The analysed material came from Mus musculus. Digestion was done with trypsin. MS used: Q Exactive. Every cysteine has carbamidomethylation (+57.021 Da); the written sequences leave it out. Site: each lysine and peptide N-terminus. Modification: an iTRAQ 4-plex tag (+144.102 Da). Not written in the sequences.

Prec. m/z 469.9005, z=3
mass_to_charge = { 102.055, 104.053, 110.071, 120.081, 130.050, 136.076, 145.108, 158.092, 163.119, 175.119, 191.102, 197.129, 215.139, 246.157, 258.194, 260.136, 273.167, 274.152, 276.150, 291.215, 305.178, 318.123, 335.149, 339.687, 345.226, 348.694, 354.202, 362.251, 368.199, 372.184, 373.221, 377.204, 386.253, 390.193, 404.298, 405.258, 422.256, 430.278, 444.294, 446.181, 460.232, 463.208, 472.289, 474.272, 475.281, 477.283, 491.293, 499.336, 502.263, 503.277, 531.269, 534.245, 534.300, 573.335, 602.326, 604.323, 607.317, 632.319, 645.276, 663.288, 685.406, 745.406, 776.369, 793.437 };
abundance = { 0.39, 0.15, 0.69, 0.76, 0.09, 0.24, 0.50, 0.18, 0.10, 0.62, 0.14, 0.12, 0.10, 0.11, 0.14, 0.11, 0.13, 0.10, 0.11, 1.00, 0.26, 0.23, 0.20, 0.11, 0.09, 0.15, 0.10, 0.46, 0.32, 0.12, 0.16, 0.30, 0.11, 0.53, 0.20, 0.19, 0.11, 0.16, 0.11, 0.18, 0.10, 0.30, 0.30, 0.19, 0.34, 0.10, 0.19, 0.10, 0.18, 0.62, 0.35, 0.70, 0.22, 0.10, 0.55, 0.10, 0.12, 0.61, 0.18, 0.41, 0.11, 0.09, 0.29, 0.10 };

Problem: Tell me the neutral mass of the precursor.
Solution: M = (m/z − 1.00728) × 3 = 1406.680 Da.

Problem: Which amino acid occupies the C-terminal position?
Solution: R = arginine.

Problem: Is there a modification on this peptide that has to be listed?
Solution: No.

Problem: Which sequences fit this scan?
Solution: MNLELEAQCR (0.99)

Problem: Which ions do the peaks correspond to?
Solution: 175.119 [y(1)]; 335.149 [y(2)]; 463.208 [y(3)]; 534.245 [y(4)]; 663.288 [y(5)]; 776.369 [y(6)]; 276.150 [b(1)]; 390.193 [b(2)]; 503.277 [b(3)]; 632.319 [b(4)]; 745.406 [b(5)]; 158.092 [y(1)-17]; 318.123 [y(2)-17]; 446.181 [y(3)-17]; 645.276 [y(5)-18]; 372.184 [b(2)-18]; 475.281 [a(3)]; 604.323 [a(4)]; 102.055 [E immonium]; 104.053 [M immonium]; 145.108 [whole tag]

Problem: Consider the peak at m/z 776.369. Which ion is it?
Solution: m/z 776.369 is y(6): the last 6 residues (LEAQCR), charge 1+.

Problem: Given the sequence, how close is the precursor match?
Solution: A theoretical m/z of 469.8995 puts the error at +2.0 ppm.

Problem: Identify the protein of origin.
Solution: Actin-like protein 10 (Actl10, A2AKE7), residues 280 to 289.